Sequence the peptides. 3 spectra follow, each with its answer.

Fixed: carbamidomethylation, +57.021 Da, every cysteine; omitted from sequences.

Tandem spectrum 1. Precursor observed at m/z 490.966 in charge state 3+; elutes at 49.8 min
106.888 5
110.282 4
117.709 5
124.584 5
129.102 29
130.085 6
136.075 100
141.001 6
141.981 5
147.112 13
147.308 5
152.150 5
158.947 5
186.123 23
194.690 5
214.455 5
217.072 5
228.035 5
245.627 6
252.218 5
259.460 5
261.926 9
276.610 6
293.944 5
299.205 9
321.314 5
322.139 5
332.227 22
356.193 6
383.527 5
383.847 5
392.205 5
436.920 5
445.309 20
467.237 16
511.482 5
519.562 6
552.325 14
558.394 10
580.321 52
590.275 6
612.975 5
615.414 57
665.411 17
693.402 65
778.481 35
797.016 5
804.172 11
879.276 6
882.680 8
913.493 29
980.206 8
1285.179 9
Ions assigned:
- 129.102: y1-H2O
- 130.085: y1-NH3
- 136.075: immonium Y
- 147.112: y1
- 186.123: int. GK
- 299.205: int. LGK
- 332.227: y3
- 445.309: y4
- 467.237: b3
- 552.325: a4
- 558.394: y5
- 580.321: b4
- 615.414: y6
- 665.411: a5
- 693.402: b5
- 778.481: y7
- 913.493: b7
Plausible peptides:
1. YRFLLYGLLGKK: very strong, 99%

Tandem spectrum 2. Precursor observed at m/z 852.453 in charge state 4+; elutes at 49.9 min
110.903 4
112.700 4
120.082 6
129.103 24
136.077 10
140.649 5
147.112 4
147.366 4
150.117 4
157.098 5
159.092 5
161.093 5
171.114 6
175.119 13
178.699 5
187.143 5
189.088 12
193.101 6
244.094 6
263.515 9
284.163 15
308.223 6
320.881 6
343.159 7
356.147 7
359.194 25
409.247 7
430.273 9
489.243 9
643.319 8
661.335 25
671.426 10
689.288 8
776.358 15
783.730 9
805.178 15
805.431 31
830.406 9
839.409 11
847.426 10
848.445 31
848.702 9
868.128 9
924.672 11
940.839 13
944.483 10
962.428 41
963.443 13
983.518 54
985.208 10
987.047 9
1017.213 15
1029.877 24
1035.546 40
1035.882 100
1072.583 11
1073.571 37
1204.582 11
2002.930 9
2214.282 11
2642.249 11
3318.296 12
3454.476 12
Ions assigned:
- 120.082: immonium F
- 159.092: immonium W
- 161.093: a2
- 175.119: y1
- 189.088: b2
- 284.163: b3-H2O
- 359.194: b4
- 489.243: y4
- 643.319: y6-H2O
- 661.335: y6
- 776.358: y7
- 805.178: y29++++
- 805.431: y29++++ iso1
- 962.428: y8
- 983.518: y26+++
- 1035.546: y28+++
- 1035.882: y28+++ iso1
Plausible peptides:
1. STIGVEFATRSIQVDGKTIKAQIWDTAGQER as its M+1 isotope: strong, 85%
2. none of these: very weak, 15%

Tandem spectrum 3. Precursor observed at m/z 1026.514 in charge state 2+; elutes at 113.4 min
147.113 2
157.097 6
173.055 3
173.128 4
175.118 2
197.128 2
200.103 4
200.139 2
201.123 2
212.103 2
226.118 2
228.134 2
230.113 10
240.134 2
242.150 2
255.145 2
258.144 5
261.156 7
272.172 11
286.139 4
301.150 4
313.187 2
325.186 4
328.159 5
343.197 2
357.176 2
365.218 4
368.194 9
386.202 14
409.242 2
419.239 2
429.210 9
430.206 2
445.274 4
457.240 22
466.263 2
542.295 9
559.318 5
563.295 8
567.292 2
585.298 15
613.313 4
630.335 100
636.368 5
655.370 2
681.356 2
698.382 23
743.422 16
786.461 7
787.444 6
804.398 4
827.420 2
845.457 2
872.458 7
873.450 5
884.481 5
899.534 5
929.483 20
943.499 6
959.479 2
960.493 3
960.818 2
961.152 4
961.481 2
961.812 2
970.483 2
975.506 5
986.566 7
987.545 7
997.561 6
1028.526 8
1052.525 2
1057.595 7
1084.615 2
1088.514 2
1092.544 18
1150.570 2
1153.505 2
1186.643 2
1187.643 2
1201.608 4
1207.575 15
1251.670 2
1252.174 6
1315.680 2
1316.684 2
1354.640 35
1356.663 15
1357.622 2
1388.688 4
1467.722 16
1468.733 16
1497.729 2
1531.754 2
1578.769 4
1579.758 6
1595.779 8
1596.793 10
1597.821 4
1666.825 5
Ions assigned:
- 157.097: b1
- 175.118: y1
- 200.103: int. QA
- 212.103: int. PN
- 230.113: int. TQ
- 240.134: b2-H2O
- 242.150: int. QI
- 255.145: y2-NH3
- 258.144: b2
- 272.172: y2
- 301.150: int. TQA
- 313.187: int. AQI
- 325.186: int. IPN
- 328.159: int. QAQ
- 368.194: b3-H2O
- 386.202: b3
- 419.239: y3
- 429.210: int. TQAQ
- 457.240: b4
- 567.292: b5-H2O
- 585.298: b5
- 613.313: y5-NH3
- 630.335: y5
- 681.356: b6-NH3
- 698.382: b6
- 743.422: y6
- 845.457: b7
- 872.458: y7
- 929.483: y8
- 1092.544: y9
- 1207.575: y10
- 1354.640: y11
- 1467.722: y12
- 1468.733: y12 iso1
- 1578.769: y13-NH3
- 1595.779: y13
- 1596.793: y13 iso1
- 1666.825: y14
Plausible peptides:
1. [+43.0058]-LTQAQIFDYGEIPNFPR: very strong, 99%

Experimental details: The sample derives from Homo sapiens. The protease used was trypsin. Note that fragmentation was by HCD.